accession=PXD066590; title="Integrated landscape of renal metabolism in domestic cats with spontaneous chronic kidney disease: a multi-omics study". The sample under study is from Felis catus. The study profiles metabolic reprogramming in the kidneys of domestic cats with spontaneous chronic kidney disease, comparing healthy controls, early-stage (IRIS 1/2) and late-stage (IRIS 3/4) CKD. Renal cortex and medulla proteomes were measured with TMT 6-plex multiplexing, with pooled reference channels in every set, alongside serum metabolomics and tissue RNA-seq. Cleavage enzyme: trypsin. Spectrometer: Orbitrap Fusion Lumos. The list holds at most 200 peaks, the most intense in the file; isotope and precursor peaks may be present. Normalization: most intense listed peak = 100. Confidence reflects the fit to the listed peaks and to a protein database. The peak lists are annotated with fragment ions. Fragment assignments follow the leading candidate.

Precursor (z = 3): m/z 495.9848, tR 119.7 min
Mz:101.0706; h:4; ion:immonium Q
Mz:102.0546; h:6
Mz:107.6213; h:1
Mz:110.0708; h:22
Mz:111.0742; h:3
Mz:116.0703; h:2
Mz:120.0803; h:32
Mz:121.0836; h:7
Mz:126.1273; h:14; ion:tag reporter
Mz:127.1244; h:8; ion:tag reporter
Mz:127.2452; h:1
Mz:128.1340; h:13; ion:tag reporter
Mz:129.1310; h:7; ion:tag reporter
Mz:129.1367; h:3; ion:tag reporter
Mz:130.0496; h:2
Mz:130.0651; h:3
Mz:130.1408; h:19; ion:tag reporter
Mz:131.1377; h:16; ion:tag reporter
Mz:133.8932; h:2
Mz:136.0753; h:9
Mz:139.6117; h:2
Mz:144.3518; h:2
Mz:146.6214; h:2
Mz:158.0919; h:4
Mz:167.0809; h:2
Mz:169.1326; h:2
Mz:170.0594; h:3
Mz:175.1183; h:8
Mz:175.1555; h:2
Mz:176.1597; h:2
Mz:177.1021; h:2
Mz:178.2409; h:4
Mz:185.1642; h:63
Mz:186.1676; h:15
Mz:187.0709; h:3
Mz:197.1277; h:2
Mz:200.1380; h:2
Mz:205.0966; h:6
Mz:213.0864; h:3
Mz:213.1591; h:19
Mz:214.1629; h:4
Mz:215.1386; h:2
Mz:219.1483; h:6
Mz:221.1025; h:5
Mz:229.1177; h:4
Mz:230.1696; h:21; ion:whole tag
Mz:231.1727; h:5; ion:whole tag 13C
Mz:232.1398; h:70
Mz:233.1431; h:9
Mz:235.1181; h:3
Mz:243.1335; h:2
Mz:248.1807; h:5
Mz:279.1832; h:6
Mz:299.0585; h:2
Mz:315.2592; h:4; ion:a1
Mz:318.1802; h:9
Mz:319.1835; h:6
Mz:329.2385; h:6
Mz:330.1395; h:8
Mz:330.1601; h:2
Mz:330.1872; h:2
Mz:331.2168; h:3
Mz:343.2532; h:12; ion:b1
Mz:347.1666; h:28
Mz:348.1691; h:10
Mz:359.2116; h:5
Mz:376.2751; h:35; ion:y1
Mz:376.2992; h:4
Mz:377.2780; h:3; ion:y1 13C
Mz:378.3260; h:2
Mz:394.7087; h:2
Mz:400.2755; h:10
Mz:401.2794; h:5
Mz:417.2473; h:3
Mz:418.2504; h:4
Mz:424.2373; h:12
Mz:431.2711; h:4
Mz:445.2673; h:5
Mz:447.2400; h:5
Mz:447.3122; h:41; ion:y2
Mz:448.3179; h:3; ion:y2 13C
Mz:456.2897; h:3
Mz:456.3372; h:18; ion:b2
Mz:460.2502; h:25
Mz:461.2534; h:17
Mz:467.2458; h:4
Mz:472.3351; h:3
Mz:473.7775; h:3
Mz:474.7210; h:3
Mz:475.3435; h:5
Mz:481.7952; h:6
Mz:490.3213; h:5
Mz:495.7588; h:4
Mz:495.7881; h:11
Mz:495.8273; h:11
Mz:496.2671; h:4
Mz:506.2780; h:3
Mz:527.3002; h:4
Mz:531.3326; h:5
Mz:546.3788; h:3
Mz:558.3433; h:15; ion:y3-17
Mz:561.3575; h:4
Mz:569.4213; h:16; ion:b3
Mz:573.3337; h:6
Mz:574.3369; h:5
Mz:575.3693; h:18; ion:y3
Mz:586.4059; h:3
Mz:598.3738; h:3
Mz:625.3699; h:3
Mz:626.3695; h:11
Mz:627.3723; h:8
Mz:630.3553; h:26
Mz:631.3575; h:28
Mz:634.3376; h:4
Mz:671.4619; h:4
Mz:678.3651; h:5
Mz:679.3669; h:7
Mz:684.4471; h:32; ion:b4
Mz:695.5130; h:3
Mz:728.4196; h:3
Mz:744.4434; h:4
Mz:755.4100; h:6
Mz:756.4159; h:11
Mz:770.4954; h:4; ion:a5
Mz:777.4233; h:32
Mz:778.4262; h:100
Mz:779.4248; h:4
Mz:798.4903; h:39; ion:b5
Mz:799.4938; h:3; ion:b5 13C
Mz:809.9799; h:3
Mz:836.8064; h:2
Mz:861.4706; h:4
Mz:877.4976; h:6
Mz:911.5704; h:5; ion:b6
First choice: [TMT6plex]-IILDNLQAK[TMT6plex]
Assignment confidence: 0.99
Modifications: a TMT 6/10/11-plex tag on the N-terminus and a TMT 6/10/11-plex tag on K9
Chemical formula: C62[13C]8H122N14[15N]2O18
Calculated mass: 1484.9332 Da
Mass error: -0.4 ppm
Cleavages seen: 8 of 8
Protein match: VWFA domain-containing protein (VWA8, A0ABI7Y807)
Position in protein: 1657-1665
Measured neutral mass: 1484.933 Da